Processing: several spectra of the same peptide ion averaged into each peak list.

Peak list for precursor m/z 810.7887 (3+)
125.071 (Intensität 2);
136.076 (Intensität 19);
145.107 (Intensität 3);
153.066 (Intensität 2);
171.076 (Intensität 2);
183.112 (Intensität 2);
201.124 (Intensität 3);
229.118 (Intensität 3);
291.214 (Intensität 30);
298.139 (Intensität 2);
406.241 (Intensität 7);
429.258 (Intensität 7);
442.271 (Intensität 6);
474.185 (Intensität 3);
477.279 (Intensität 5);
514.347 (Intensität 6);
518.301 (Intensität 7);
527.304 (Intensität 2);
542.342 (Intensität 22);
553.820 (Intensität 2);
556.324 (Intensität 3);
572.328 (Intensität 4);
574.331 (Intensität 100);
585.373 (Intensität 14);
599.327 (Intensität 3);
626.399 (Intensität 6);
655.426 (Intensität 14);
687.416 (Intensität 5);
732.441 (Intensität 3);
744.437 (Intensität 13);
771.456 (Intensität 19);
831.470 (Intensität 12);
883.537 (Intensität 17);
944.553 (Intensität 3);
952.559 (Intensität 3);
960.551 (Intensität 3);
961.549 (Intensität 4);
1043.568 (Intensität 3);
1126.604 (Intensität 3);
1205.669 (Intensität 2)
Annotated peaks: 145.107 = whole tag, 183.112 = internal-LS-H2O, 201.124 = internal-LS, 229.118 = internal-LD, 291.214 = y1, 406.241 = y2, 429.258 = b3, 477.279 = y3, 514.347 = a4, 542.342 = b4, 556.324 = y4-H2O, 574.331 = y4, 655.426 = b5, 687.416 = y5, 744.437 = y6, 831.470 = y7, 883.537 = b7, 944.553 = y8, 1043.568 = b8, 1126.604 = b9-H2O
Putative peptide: [iTRAQ4plex]-IGNILDLC[Carbamidomethyl]TALSALSGIPADK[iTRAQ4plex], probability 99%
Modified residues: an iTRAQ 4-plex tag on the N-terminus, carbamidomethylation on C8 and an iTRAQ 4-plex tag on K21 | Formula: C101[13C]6H184N26[15N]2O33S | Theoretical neutral mass: 2429.3443 Da | Share of listed intensity explained: 71% | Bonds covered: 13 of 20

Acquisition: The sample originates from Plasmodium falciparum. Fragmentation was done with HCD.